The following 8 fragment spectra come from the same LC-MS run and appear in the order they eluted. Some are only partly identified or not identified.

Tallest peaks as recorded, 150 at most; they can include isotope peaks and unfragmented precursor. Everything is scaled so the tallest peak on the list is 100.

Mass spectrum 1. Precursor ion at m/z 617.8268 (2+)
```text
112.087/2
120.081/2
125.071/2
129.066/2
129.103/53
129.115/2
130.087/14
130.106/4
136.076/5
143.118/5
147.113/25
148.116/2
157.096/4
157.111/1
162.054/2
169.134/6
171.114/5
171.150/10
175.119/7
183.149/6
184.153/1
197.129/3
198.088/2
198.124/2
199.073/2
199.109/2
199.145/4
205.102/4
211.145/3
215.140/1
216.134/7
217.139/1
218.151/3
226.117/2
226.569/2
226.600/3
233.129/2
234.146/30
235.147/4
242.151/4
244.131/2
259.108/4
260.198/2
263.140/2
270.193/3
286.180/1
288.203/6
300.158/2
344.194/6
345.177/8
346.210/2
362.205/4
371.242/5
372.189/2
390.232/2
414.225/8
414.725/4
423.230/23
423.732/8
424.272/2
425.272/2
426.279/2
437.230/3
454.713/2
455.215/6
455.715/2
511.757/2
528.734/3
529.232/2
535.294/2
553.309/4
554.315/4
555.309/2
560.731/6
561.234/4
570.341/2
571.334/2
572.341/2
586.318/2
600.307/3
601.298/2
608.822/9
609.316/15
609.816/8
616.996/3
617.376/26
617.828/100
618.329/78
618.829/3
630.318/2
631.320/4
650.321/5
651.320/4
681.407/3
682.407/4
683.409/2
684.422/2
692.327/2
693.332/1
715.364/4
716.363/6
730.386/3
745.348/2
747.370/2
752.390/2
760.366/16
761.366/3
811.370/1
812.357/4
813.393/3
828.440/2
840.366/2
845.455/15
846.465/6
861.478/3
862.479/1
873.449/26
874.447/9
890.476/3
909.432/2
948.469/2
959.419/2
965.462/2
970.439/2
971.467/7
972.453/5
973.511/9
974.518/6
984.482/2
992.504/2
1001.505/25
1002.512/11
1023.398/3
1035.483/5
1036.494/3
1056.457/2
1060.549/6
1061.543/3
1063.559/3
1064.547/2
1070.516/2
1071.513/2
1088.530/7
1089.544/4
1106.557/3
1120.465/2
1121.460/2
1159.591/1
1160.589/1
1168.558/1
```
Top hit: RLTYD[-18.0106]EIQSK
How sure: 85%
Competing matches: none of these - 15%
Interpreted peaks: 147.113 [y1] | 234.146 [y2] | 362.205 [y3] | 965.462 [y8] | 270.193 [b2] | 371.242 [b3] | 631.320 [b5] | 760.366 [b6] | 873.449 [b7] | 437.230 [b7²⁺] | 1001.505 [b8] | 1088.530 [b9] | 129.103 [y1-H2O] | 130.087 [y1-NH3] | 216.134 [y2-H2O] | 344.194 [y3-H2O] | 345.177 [y3-NH3] | 586.318 [y5-H2O] | 984.482 [b8-NH3] | 1071.513 [b9-NH3] | 129.115 [a1] | 845.455 [a7] | 973.511 [a8] | 1060.549 [a9] | 608.822 [precursor-H2O²⁺] | 609.316 [precursor-NH3²⁺] | 617.828 [precursor²⁺] | 197.129 [int(LT-H2O)] | 215.140 [int(LT)] | 242.151 [int(IQ)] | 112.087 [imm R-NH3] | 136.076 [imm Y] | 130.106 [y1-H2O+i] | 148.116 [y1+i] | 217.139 [y2-H2O+i] | 235.147 [y2+i] | 609.816 [precursor-NH3²⁺+i] | 618.329 [precursor²⁺+i] | 618.829 [precursor²⁺+2i] | 761.366 [b6+i] | 846.465 [a7+i] | 874.447 [b7+i] | 974.518 [a8+i] | 1002.512 [b8+i] | 1061.543 [a9+i]

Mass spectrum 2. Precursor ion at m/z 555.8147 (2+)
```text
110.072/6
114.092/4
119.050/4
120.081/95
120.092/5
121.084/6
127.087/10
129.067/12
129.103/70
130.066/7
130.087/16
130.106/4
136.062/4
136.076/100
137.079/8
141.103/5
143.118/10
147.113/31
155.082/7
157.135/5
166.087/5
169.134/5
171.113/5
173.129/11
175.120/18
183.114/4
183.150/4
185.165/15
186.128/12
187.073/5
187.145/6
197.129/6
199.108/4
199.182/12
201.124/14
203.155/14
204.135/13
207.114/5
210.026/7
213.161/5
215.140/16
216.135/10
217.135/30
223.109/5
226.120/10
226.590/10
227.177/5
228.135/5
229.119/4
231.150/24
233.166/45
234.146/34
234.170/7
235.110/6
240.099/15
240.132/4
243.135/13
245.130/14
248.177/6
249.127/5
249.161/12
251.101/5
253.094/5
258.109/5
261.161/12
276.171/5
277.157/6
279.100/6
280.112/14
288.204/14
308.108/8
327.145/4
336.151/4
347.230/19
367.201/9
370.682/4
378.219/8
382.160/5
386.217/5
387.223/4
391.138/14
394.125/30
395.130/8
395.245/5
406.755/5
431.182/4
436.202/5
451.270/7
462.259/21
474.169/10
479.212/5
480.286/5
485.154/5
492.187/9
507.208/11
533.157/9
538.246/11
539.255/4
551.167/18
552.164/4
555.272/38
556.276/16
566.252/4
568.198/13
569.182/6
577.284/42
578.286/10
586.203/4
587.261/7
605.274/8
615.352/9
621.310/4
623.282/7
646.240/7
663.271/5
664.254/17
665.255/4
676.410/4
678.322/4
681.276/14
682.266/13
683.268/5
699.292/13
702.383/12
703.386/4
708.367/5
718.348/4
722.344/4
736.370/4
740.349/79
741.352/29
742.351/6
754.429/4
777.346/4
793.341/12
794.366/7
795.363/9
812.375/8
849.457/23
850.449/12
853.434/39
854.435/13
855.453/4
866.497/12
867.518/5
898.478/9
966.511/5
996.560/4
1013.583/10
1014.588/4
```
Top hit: PFTSVVLYGK
How sure: 80%
Competing matches: none of these - 20%
Interpreted peaks: 147.113 [y1] | 204.135 [y2] | 367.201 [y3] | 480.286 [y4] | 866.497 [y8] | 1013.583 [y9] | 245.130 [b2] | 129.103 [y1-H2O] | 130.087 [y1-NH3] | 996.560 [y9-NH3] | 217.135 [a2] | 120.081 [imm F] | 136.076 [imm Y] | 121.084 [imm F+i] | 130.106 [y1-H2O+i] | 137.079 [imm Y+i] | 1014.588 [y9+i]

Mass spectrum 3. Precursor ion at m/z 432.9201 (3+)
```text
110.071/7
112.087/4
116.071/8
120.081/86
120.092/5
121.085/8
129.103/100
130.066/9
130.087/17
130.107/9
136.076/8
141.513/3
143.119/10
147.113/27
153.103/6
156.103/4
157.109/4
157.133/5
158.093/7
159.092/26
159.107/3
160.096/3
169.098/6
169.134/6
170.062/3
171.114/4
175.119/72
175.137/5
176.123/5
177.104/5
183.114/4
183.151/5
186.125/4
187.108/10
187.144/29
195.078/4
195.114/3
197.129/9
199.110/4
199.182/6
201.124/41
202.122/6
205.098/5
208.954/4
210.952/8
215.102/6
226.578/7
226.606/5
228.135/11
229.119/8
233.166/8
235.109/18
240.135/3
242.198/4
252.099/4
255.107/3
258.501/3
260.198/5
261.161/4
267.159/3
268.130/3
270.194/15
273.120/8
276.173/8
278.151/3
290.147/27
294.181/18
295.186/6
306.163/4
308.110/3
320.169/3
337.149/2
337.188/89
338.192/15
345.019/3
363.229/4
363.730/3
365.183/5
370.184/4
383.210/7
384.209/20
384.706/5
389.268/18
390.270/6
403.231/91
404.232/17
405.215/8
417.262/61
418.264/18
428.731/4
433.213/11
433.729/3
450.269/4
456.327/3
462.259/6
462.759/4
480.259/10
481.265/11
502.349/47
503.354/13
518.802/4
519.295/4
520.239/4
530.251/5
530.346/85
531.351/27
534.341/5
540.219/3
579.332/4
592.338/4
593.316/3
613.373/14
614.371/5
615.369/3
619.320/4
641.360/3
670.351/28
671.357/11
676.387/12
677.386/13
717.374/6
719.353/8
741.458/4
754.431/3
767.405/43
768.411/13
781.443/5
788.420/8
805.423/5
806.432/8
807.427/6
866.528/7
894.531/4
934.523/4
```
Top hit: RIFLPD[-18.0106]GLLDR
How sure: 85%
Competing matches: none of these - 15%
Interpreted peaks: 175.119 [y1] | 290.147 [y2] | 403.231 [y3] | 202.122 [y3²⁺] | 670.351 [y6] | 767.405 [y7] | 384.209 [y7²⁺] | 270.194 [b2] | 417.262 [b3] | 530.346 [b4] | 781.443 [b7] | 894.531 [b8] | 157.109 [y1-H2O] | 158.093 [y1-NH3] | 273.120 [y2-NH3] | 242.198 [a2] | 389.268 [a3] | 502.349 [a4] | 866.528 [a8] | 143.119 [int(GL-CO)] | 171.114 [int(GL)] | 195.078 [int(PD[-18.0106])] | 201.124 [int(LD-CO)] | 229.119 [int(LD)] | 233.166 [int(IF-CO)] | 252.099 [int(PD[-18.0106]G)] | 261.161 [int(IF)] | 268.130 [int(D[-18.0106]GL)] | 365.183 [int(LPD[-18.0106]G)] | 112.087 [imm R-NH3] | 120.081 [imm F] | 121.085 [imm F+i] | 176.123 [y1+i] | 390.270 [a3+i] | 404.232 [y3+i] | 418.264 [b3+i] | 503.354 [a4+i] | 531.351 [b4+i] | 671.357 [y6+i] | 768.411 [y7+i]

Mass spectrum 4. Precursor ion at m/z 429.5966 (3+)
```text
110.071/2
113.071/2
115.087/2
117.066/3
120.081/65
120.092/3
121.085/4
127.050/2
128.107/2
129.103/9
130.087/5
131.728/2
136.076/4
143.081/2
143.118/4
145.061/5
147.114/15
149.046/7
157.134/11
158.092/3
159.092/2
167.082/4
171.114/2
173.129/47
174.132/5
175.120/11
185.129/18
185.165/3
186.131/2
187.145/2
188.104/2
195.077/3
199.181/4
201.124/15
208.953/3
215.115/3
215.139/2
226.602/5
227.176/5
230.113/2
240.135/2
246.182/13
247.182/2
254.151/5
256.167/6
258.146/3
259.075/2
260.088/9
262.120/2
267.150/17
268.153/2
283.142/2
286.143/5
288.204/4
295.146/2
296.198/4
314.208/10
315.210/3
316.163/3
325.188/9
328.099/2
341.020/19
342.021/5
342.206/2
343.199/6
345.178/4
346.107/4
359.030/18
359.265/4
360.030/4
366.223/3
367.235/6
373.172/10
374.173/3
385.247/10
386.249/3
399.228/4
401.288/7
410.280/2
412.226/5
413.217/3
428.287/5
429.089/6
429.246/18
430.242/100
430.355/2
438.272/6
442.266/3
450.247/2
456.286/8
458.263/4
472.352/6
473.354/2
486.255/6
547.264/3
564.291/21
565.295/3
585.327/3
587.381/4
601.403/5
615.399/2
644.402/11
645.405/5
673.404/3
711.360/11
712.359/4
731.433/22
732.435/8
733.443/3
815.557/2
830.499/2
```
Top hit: SILAAVSGDLIVK isolated at M+1
How sure: 99%
Interpreted peaks: 147.114 [y1] | 246.182 [y2] | 359.265 [y3] | 472.352 [y4] | 587.381 [y5] | 644.402 [y6] | 731.433 [y7] | 366.223 [y7²⁺] | 830.499 [y8] | 201.124 [b2] | 314.208 [b3] | 385.247 [b4] | 456.286 [b5] | 129.103 [y1-H2O] | 130.087 [y1-NH3] | 442.266 [y9-H2O²⁺] | 296.198 [b3-H2O] | 367.235 [b4-H2O] | 438.272 [b5-H2O] | 173.129 [a2] | 428.287 [a5] | 240.135 [int(AVS-H2O)] | 256.167 [int(LAA)] | 258.146 [int(AVS)] | 260.088 [int(SGD)] | 286.143 [int(GDL)] | 342.206 [int(DLI)] | 373.172 [int(SGDL)] | 399.228 [int(GDLI)] | 174.132 [a2+i] | 315.210 [b3+i] | 374.173 [int(SGDL)+i] | 386.249 [b4+i] | 473.354 [y4+i] | 645.405 [y6+i] | 732.435 [y7+i] | 733.443 [y7+2i]

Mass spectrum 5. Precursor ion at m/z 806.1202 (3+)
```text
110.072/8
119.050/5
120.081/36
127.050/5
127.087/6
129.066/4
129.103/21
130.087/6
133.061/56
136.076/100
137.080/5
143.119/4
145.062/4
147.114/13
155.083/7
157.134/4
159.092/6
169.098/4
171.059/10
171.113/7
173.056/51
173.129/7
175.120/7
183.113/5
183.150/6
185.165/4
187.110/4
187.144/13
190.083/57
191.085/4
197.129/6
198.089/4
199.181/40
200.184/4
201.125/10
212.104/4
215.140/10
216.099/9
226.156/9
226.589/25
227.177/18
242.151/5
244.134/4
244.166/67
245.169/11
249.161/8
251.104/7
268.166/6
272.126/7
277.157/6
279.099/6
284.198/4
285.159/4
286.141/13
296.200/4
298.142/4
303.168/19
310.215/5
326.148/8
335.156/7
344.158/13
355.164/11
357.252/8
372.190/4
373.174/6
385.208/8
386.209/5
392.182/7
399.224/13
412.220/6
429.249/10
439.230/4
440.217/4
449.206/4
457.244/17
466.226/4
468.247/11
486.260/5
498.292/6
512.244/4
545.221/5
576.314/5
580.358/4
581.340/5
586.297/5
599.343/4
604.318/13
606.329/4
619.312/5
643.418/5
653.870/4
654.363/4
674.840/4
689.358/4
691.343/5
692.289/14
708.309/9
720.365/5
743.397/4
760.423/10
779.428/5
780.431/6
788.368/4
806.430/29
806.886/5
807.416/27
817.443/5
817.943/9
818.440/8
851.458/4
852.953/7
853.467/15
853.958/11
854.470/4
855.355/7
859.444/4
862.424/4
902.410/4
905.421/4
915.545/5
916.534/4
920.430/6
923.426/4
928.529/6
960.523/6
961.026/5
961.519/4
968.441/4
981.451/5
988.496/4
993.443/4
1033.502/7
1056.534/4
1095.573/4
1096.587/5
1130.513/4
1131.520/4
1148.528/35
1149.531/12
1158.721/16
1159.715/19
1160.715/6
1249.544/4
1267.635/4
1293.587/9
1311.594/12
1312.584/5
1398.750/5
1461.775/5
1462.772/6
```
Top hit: LLGDVTIAN[+0.9840]GGVM[+15.9949]PNIHNLLLPK
How sure: 70%
Competing matches: LLGDVTIANGGVM[+15.9949]PN[+0.9840]IHNLLLPK - 10%; LLGDVTIANGGVM[+15.9949]PNIHN[+0.9840]LLLPK - 5%
Interpreted peaks under the best match: 147.114 [y1] | 244.166 [y2] | 357.252 [y3] | 1158.721 [y10] | 817.443 [y15²⁺] | 852.953 [y16²⁺] | 1095.573 [y21²⁺] | 227.177 [b2] | 284.198 [b3] | 399.224 [b4] | 498.292 [b5] | 599.343 [b6] | 129.103 [y1-H2O] | 130.087 [y1-NH3] | 226.156 [y2-H2O] | 581.340 [b6-H2O] | 199.181 [a2] | 110.072 [imm H] | 200.184 [a2+i] | 245.169 [y2+i] | 817.943 [y15²⁺+i] | 818.440 [y15²⁺+2i] | 1159.715 [y10+i] | 1160.715 [y10+2i]

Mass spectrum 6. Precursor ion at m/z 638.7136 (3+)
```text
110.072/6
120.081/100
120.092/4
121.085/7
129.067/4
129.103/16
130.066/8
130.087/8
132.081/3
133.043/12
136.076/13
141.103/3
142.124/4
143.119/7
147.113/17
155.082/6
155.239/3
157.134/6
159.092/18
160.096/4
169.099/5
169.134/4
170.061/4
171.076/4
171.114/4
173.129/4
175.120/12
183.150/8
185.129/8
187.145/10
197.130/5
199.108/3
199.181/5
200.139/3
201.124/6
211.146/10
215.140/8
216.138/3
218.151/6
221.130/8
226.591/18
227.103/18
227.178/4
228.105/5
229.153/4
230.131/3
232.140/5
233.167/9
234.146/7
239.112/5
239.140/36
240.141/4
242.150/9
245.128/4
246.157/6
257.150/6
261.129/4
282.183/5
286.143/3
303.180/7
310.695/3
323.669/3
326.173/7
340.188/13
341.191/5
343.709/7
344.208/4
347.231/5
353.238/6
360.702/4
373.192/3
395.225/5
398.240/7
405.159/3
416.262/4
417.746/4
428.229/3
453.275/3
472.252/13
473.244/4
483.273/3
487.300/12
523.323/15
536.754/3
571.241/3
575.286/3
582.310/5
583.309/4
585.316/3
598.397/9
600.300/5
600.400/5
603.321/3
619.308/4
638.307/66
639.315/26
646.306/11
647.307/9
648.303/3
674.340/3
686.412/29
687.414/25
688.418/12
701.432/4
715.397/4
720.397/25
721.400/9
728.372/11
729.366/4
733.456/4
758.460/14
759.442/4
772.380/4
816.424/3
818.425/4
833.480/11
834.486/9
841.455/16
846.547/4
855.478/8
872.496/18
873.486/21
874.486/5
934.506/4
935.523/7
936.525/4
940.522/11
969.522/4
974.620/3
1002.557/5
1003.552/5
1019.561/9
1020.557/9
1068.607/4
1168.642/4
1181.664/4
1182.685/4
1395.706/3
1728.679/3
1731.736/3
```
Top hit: PAILQPILQVLQQPEAR
How sure: 90%
Interpreted peaks: 175.120 [y1] | 246.157 [y2] | 472.252 [y4] | 728.372 [y6] | 841.455 [y7] | 940.522 [y8] | 1181.664 [y10] | 169.099 [b2] | 282.183 [b3] | 523.323 [b5] | 733.456 [b7] | 846.547 [b8] | 141.103 [a2]

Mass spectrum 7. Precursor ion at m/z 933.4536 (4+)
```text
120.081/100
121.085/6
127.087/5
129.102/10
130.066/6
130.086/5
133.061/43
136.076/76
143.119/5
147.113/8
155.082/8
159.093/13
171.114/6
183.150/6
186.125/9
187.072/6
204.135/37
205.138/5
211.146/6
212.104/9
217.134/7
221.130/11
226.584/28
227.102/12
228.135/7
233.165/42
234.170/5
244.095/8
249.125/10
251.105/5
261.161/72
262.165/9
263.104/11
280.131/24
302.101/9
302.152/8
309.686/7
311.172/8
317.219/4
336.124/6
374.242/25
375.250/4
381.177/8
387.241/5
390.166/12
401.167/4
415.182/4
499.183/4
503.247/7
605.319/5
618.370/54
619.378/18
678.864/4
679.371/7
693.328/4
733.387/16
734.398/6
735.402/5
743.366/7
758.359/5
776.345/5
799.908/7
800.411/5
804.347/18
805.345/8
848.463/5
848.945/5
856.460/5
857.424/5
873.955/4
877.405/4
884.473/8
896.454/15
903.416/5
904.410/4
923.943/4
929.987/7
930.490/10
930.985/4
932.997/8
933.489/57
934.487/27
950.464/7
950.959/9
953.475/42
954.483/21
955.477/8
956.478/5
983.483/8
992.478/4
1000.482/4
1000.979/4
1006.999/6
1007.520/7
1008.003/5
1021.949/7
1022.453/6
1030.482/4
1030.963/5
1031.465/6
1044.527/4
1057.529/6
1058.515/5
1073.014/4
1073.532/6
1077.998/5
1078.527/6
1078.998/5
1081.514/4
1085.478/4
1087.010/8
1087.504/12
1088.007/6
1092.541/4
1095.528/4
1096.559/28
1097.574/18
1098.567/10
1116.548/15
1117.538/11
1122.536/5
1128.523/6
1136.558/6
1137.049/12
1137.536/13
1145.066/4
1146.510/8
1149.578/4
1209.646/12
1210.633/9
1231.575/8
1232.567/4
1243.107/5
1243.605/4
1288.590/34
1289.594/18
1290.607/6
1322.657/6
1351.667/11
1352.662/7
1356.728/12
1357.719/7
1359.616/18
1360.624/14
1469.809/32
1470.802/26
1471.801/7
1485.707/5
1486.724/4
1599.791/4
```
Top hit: IFLPDGLLDRSEIPEYLN[+0.9840]GEVAGDYGYDPFGLGK
How sure: 75%
Competing matches: IFLPDGLLDRSEIPEYLNGEVAGDYGYDPFGLGK isolated at M+1 - 10%; none of these - 15%
Interpreted peaks under the best match: 147.113 [y1] | 204.135 [y2] | 317.219 [y3] | 618.370 [y6] | 309.686 [y6²⁺] | 733.387 [y7] | 896.454 [y8] | 953.475 [y9] | 1116.548 [y10] | 1231.575 [y11] | 1288.590 [y12] | 1359.616 [y13] | 992.478 [y27³⁺] | 1087.504 [y30³⁺] | 261.161 [b2] | 374.242 [b3] | 1356.728 [b12] | 678.864 [b12²⁺] | 1469.809 [b13] | 848.463 [b15²⁺] | 929.987 [b16²⁺] | 129.102 [y1-H2O] | 130.086 [y1-NH3] | 186.125 [y2-H2O] | 1122.536 [y21-H2O²⁺] | 1209.646 [b11-H2O] | 1210.633 [b11-NH3] | 233.165 [a2] | 143.119 [int(GL-CO)] | 171.114 [int(GL)] | 183.150 [int(LP-CO)] | 187.072 [int(GE)] | 211.146 [int(LP)] | 227.102 [int(PE)] | 228.135 [int(VAG)] | 244.095 [int(AGD)] | 302.101 [int(N[+0.9840]GE)] | 302.152 [int(PFG)] | 390.166 [int(PEY)] | 401.167 [int(N[+0.9840]GEV)] | 415.182 [int(LN[+0.9840]GE)] | 499.183 [int(DYGY)] | 120.081 [imm F] | 136.076 [imm Y] | 121.085 [imm F+i] | 205.138 [y2+i] | 234.170 [a2+i] | 262.165 [b2+i] | 375.250 [b3+i] | 619.378 [y6+i] | 679.371 [b12²⁺+i] | 930.490 [b16²⁺+i] | 930.985 [b16²⁺+2i] | 954.483 [y9+i] | 1289.594 [y12+i] | 1290.607 [y12+2i] | 1360.624 [y13+i] | 1470.802 [b13+i] | 1471.801 [b13+2i]

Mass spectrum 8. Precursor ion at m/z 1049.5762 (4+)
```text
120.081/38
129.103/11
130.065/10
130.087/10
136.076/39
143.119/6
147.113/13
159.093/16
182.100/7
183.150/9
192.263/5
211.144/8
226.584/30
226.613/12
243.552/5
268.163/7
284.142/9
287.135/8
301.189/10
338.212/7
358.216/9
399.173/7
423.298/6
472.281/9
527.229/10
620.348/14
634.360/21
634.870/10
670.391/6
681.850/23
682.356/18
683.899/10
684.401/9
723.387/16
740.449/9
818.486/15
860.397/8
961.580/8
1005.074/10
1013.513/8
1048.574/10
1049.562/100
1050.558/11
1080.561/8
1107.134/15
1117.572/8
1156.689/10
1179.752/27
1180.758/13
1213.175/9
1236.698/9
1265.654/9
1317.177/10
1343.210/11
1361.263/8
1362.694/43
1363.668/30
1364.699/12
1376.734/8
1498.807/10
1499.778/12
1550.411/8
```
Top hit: KPRELTWVTGVVLGVLTASFGVTGYSLPWDQIGYWAVK isolated at M+1
How sure: 60%
Competing matches: none of these - 40%
Interpreted peaks: 147.113 [y1] | 723.387 [y6] | 1265.654 [y10] | 1362.694 [y11] | 681.850 [y11²⁺] | 634.360 [b11²⁺] | 683.899 [b12²⁺] | 740.449 [b13²⁺] | 818.486 [b15²⁺] | 129.103 [y1-H2O] | 130.087 [y1-NH3] | 527.229 [int(PWDQ)] | 120.081 [imm F] | 136.076 [imm Y] | 159.093 [imm W] | 682.356 [y11²⁺+i] | 684.401 [b12²⁺+i]

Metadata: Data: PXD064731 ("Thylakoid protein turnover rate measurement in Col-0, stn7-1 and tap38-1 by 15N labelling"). The biological source of the sample is Arabidopsis thaliana. Sample conditions: strain: Col-0; genotype: wild type; treatment: 15N metabolic labelling. Peptides were generated by digestion with trypsin. Acquisition details: instrument Orbitrap Exploris 240, fragmentation HCD.